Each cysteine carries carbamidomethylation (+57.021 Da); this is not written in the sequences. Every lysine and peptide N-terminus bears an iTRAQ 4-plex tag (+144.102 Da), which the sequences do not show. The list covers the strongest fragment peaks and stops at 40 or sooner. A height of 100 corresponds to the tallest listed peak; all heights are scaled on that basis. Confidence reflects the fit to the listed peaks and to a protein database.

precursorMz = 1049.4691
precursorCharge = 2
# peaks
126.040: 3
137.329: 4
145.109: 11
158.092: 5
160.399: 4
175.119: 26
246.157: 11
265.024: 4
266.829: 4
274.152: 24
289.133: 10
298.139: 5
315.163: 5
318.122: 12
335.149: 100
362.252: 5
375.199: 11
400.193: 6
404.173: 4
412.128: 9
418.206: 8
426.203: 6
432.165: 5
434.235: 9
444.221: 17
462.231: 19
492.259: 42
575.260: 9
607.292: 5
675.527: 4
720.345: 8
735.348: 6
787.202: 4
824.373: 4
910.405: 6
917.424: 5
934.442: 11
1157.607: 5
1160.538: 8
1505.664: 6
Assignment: ETSMGGGSSPEAQQDSVMR (0.99)
Molecular formula: C79[13C]3H136N25[15N]O34S2
Monoisotopic mass: 2096.9225 Da
Precursor mass error: +0.6 ppm
Observed mass: 2096.924 Da
Residues the ladder does not order: G5-S9, P10-E11, A12-Q13, S16-M18
Explained peaks: y1 at 175.119; y4 at 492.259; y5 at 607.292; y6 at 735.348; y8 at 934.442; y10 at 1160.538; y15 at 1505.664; b1 at 274.152; b2 at 375.199; b3 at 462.231; y1-NH3 at 158.092; y2-NH3 at 289.133; b3-H2O at 444.221; b4-H2O at 575.260; a1 at 246.157; a3 at 434.235; int(PEA) at 298.139; intact tag at 145.109

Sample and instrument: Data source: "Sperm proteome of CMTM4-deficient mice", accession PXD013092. This sample is of Mus musculus origin. The digest was prepared with trypsin. Run on Q Exactive.